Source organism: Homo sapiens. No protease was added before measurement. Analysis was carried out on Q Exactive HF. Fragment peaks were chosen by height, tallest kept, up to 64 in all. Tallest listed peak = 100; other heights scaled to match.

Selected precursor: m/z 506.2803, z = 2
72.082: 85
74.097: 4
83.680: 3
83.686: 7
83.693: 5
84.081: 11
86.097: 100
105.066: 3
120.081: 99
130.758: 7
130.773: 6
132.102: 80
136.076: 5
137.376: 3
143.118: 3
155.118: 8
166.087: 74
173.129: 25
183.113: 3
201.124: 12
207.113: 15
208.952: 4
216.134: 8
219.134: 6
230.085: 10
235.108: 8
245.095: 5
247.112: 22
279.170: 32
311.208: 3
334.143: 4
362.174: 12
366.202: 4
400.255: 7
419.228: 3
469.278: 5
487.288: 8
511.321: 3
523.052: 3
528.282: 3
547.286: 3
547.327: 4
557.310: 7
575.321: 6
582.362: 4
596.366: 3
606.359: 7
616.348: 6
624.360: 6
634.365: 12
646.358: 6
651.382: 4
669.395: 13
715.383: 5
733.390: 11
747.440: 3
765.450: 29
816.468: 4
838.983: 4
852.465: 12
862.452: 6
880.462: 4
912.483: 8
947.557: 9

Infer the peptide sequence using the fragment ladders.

The neutral mass of the precursor (m/z 506.2803, 2+) is 1010.546 Da.

y-ion ladder, read starting at the C-terminus, from H2O plus a proton (19.018):
y1 132.102: +113.084 = L/I
y2 279.170: +147.068 = F
y3 366.202: +87.032 = S
y 765.450: +399.248 = a gap of unknown composition
y 912.483: +147.033 = M(+15.99)
Interval from the last y ion to the full peptide (MH+): 99.07 = V

b ions in order from the N-terminus, measured from a proton (1.007):
b2 247.112: +246.105 = possibly M(+15.99) + V (order not shown)
b3 334.143: +87.031 = S
b5 575.321: +241.178 = possibly K + L/I (order not shown)
b6 646.358: +71.037 = A
b7 733.390: +87.032 = S
b8 880.462: +147.072 = F
Last b ion to MH+ minus water: 113.08 = L/I

Combined: VM[Oxidation]S<241.178>ASFL. These steps give only the mass of each gap. L stands for leucine or isoleucine, which have the same mass.

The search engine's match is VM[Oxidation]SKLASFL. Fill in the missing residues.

Gap 241.178 -> KL (241.179)
Its calculated mass is 1010.547 Da, and the precursor gives 1010.546.

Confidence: very high
Fragment matches: Imm-V = 72.082, Imm-K-17 = 84.081, Imm-L/I = 86.097, Imm-F = 120.081, y1 = 132.102, b2-64 = 183.113, int SF-28 = 207.113, int SK = 216.134, int SF = 235.108, b2 = 247.112, y2 = 279.170, b3 = 334.143, y3 = 366.202, int SKLA = 400.255, y4-18 = 419.228, b5-64 = 511.321, a5 = 547.327, b5-18 = 557.310, b5 = 575.321, b6-64 = 582.362, b6 = 646.358, b7-64 = 669.395, b7-18 = 715.383, b7 = 733.390, y7-18 = 747.440, y7 = 765.450, a8 = 852.465, b8-18 = 862.452, b8 = 880.462, y8 = 912.483